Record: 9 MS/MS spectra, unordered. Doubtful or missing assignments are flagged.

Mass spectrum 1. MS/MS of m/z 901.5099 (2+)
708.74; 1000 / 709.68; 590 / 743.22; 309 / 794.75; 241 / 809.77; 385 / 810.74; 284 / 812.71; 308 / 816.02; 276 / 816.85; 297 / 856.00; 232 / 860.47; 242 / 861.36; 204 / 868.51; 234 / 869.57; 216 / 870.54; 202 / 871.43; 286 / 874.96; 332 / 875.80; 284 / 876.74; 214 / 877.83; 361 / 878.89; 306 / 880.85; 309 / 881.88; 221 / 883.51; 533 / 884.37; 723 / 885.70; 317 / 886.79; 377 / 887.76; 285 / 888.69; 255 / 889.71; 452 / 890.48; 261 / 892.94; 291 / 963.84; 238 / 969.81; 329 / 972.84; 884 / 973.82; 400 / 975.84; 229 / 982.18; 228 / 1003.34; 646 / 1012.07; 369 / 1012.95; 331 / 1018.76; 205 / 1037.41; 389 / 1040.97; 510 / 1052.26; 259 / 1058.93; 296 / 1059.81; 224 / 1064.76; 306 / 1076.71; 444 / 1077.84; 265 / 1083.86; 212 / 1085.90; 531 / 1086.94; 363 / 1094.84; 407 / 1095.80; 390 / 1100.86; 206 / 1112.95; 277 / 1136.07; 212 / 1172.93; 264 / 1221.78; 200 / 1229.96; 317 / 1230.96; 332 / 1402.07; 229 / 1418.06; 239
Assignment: no reliable match
Neutral mass: 1801.005 Da

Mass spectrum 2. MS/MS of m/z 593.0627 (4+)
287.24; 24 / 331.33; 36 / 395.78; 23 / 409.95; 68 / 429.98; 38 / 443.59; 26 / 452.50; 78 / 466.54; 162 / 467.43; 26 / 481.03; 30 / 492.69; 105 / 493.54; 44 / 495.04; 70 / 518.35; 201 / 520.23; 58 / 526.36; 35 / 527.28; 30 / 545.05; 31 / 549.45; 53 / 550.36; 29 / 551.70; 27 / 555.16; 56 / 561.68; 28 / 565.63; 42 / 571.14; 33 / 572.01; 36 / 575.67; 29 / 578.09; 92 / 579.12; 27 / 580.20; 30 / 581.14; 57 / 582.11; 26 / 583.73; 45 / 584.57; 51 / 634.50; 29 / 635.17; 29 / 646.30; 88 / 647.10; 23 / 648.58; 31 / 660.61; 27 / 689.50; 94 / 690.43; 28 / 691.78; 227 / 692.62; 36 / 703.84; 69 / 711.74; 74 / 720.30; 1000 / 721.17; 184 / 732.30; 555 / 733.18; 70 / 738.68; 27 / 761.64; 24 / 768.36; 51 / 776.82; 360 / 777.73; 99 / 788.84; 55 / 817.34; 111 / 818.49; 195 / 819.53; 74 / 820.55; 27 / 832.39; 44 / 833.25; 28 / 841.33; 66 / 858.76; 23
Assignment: MHEAGYELGNLDATLILQRPK
Match probability: 90%
Could also be: none
PTMs: none
Calculated monoisotopic mass: 2368.2209 Da
Precursor mass error: +0.3 ppm
Matched intensity: 44%
Neutral mass: 2368.222 Da
Order not shown by the fragments: M1-Y6, N10-L11, D12-K21
Fragment assignments:
287.24; 24 n/a / 331.33; 36 n/a / 395.78; 23 n/a / 409.95; 68 n/a / 429.98; 38 n/a / 443.59; 26 n/a / 452.50; 78 n/a / 466.54; 162 b8(2+) / 467.43; 26 n/a / 481.03; 30 n/a / 492.69; 105 n/a / 493.54; 44 n/a / 495.04; 70 n/a / 518.35; 201 y14(3+) / 520.23; 58 n/a / 526.36; 35 n/a / 527.28; 30 n/a / 545.05; 31 n/a / 549.45; 53 n/a / 550.36; 29 n/a / 551.70; 27 n/a / 555.16; 56 n/a / 561.68; 28 n/a / 565.63; 42 n/a / 571.14; 33 n/a / 572.01; 36 n/a / 575.67; 29 n/a / 578.09; 92 y10(2+) / 579.12; 27 n/a / 580.20; 30 n/a / 581.14; 57 n/a / 582.11; 26 n/a / 583.73; 45 n/a / 584.57; 51 n/a / 634.50; 29 n/a / 635.17; 29 n/a / 646.30; 88 n/a / 647.10; 23 n/a / 648.58; 31 n/a / 660.61; 27 n/a / 689.50; 94 b6 / 690.43; 28 b6 isotope / 691.78; 227 y12(2+) / 692.62; 36 n/a / 703.84; 69 n/a / 711.74; 74 n/a / 720.30; 1000 y13(2+) / 721.17; 184 n/a / 732.30; 555 n/a / 733.18; 70 n/a / 738.68; 27 n/a / 761.64; 24 n/a / 768.36; 51 n/a / 776.82; 360 y14(2+) / 777.73; 99 n/a / 788.84; 55 n/a / 817.34; 111 n/a / 818.49; 195 b7 / 819.53; 74 b7 isotope / 820.55; 27 n/a / 832.39; 44 n/a / 833.25; 28 n/a / 841.33; 66 n/a / 858.76; 23 n/a

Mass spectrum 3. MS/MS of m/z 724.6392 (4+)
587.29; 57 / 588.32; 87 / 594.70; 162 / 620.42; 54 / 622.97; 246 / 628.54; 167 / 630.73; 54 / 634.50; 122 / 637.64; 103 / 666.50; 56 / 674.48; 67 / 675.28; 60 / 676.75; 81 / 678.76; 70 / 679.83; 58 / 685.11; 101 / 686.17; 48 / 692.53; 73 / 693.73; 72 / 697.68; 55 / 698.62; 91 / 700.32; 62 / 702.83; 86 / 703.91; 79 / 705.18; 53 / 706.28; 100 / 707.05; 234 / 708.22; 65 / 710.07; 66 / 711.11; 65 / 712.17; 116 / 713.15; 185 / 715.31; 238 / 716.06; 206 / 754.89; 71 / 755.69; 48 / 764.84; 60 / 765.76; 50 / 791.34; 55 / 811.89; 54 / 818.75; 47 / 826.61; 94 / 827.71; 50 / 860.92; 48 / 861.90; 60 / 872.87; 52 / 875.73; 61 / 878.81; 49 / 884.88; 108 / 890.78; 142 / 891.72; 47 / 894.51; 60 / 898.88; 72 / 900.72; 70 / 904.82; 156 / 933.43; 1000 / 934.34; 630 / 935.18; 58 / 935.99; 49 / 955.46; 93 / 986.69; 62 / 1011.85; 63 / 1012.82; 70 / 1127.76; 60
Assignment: no confident match
Neutral mass: 2894.528 Da

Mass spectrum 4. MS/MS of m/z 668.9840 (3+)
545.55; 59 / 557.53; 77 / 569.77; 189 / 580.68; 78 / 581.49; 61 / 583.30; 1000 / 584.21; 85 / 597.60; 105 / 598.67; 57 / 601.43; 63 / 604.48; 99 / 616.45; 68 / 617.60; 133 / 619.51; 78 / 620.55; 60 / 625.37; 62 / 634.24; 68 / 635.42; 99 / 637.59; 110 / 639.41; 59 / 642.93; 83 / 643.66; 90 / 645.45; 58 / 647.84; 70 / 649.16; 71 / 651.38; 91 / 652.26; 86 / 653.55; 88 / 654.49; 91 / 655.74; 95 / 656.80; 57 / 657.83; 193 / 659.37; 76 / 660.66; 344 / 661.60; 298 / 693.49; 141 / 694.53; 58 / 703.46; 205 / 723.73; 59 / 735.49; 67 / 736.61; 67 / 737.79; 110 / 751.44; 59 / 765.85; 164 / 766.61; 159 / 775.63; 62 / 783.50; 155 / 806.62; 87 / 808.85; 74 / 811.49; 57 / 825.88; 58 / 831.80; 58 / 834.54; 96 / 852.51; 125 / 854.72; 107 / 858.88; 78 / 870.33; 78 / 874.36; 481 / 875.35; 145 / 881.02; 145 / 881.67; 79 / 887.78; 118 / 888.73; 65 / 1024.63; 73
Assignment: no reliable match
Neutral mass: 2003.930 Da

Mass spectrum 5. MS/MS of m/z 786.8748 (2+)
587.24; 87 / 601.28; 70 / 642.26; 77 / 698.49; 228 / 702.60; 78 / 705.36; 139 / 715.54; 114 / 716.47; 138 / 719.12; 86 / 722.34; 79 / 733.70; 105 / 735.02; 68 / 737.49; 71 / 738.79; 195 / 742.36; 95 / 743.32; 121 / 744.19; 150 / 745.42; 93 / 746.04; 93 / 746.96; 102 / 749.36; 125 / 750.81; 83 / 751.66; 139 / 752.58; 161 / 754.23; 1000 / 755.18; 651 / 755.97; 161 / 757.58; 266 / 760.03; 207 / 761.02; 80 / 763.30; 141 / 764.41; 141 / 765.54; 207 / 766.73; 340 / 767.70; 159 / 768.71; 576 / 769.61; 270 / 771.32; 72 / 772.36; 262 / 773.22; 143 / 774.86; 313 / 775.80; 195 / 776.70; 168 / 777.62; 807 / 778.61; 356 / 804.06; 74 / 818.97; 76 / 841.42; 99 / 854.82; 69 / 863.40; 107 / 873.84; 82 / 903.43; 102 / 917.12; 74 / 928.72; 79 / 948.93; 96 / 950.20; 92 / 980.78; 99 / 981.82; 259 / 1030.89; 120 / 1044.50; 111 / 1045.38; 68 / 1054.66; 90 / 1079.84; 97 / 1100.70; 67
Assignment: none found
Neutral mass: 1571.735 Da

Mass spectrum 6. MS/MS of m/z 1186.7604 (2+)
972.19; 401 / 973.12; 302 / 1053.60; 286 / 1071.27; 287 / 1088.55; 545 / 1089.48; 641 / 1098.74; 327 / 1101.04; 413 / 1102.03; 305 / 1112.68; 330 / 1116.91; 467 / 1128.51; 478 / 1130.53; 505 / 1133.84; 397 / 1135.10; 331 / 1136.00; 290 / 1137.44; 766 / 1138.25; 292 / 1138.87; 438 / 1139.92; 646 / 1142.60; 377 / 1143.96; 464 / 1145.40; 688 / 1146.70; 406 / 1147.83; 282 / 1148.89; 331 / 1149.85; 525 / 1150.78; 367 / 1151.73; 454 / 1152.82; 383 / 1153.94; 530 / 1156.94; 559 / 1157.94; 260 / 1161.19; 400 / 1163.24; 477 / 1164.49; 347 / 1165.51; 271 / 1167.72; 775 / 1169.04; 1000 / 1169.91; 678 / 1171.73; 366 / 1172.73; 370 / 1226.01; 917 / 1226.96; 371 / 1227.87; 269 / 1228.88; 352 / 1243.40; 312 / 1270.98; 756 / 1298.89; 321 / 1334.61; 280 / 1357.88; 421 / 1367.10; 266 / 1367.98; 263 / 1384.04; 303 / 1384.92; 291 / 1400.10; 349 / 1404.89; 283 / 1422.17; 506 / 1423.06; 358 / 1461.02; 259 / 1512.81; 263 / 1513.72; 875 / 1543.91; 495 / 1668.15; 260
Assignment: not identified
Neutral mass: 2371.506 Da

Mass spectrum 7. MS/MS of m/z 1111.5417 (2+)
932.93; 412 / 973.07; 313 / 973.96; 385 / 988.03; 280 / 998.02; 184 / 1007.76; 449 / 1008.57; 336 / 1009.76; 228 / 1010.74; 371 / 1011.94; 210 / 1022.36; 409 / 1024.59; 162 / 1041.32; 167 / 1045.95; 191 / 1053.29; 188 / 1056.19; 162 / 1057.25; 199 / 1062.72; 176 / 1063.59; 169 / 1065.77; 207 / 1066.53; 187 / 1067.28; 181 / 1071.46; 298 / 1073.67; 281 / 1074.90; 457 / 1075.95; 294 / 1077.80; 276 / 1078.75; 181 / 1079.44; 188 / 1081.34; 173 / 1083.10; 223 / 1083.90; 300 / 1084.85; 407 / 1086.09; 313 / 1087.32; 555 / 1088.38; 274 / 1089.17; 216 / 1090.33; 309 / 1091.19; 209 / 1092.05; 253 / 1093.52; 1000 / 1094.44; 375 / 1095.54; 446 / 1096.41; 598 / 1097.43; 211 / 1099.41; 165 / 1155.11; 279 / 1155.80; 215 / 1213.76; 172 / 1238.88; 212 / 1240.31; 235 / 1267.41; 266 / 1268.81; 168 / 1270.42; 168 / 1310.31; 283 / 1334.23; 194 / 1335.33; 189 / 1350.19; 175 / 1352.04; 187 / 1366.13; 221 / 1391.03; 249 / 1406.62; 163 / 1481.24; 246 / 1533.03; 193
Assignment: none found
Neutral mass: 2221.069 Da

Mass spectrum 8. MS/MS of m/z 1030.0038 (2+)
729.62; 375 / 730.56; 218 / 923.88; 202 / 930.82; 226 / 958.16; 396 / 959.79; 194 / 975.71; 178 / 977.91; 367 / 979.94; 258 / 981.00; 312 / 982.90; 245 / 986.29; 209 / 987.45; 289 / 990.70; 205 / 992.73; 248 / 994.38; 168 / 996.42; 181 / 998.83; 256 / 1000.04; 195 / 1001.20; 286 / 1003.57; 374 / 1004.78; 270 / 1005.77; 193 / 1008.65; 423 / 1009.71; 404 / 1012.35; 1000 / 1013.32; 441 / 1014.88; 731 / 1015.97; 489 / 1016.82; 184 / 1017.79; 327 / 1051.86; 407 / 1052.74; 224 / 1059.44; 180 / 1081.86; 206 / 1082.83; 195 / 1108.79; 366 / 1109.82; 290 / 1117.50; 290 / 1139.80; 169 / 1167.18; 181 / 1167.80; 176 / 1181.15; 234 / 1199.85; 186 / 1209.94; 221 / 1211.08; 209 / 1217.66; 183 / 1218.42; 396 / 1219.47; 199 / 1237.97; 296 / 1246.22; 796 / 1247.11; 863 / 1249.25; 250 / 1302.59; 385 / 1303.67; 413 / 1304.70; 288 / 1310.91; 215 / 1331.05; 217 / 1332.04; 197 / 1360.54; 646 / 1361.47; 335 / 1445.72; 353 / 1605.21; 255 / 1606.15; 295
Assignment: NVQFM(ox)ITTGPGPAPDLDNR
Match probability: 50%
Could also be: another sequence or form - 50%
Neutral mass: 2057.993 Da
Fragment assignments:
729.62; 375 y6 / 730.56; 218 y6 isotope / 923.88; 202 n/a / 930.82; 226 n/a / 958.16; 396 n/a / 959.79; 194 n/a / 975.71; 178 n/a / 977.91; 367 n/a / 979.94; 258 n/a / 981.00; 312 n/a / 982.90; 245 n/a / 986.29; 209 n/a / 987.45; 289 n/a / 990.70; 205 b9-H2O / 992.73; 248 n/a / 994.38; 168 n/a / 996.42; 181 n/a / 998.83; 256 n/a / 1000.04; 195 n/a / 1001.20; 286 n/a / 1003.57; 374 n/a / 1004.78; 270 n/a / 1005.77; 193 n/a / 1008.65; 423 b9 / 1009.71; 404 n/a / 1012.35; 1000 n/a / 1013.32; 441 n/a / 1014.88; 731 n/a / 1015.97; 489 n/a / 1016.82; 184 n/a / 1017.79; 327 n/a / 1051.86; 407 y10 / 1052.74; 224 y10 isotope / 1059.44; 180 n/a / 1081.86; 206 n/a / 1082.83; 195 n/a / 1108.79; 366 y11 / 1109.82; 290 y11 isotope / 1117.50; 290 n/a / 1139.80; 169 n/a / 1167.18; 181 n/a / 1167.80; 176 n/a / 1181.15; 234 n/a / 1199.85; 186 n/a / 1209.94; 221 y12 / 1211.08; 209 y12 isotope / 1217.66; 183 n/a / 1218.42; 396 n/a / 1219.47; 199 n/a / 1237.97; 296 n/a / 1246.22; 796 n/a / 1247.11; 863 n/a / 1249.25; 250 n/a / 1302.59; 385 n/a / 1303.67; 413 n/a / 1304.70; 288 n/a / 1310.91; 215 y13 / 1331.05; 217 b13 / 1332.04; 197 b13 isotope / 1360.54; 646 n/a / 1361.47; 335 n/a / 1445.72; 353 n/a / 1605.21; 255 n/a / 1606.15; 295 n/a

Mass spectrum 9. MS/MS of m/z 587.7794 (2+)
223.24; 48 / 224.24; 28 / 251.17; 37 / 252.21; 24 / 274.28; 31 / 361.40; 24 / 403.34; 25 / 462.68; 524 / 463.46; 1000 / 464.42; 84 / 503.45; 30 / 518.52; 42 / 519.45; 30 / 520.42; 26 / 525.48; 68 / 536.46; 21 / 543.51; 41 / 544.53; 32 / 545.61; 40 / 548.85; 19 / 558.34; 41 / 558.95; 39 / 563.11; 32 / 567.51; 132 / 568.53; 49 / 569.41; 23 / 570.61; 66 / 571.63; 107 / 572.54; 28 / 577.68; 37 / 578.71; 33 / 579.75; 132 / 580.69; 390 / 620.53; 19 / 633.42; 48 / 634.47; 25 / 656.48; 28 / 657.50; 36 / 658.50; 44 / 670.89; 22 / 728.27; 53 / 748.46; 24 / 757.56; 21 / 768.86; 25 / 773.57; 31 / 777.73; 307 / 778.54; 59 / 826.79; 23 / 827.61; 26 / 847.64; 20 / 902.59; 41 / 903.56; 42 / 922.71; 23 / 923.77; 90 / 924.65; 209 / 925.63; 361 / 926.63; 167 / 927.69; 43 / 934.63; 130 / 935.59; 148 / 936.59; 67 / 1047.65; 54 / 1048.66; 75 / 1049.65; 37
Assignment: unidentified
Neutral mass: 1173.544 Da

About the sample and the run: Species: Selaginella moellendorffii. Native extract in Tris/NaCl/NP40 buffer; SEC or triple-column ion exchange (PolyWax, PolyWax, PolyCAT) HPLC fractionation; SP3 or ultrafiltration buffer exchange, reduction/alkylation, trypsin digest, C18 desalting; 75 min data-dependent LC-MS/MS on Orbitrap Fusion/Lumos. Enzymatic digestion was performed using trypsin. Spectrometer: Orbitrap Fusion Lumos. MS2 resolution: low (0.5 m/z tolerance).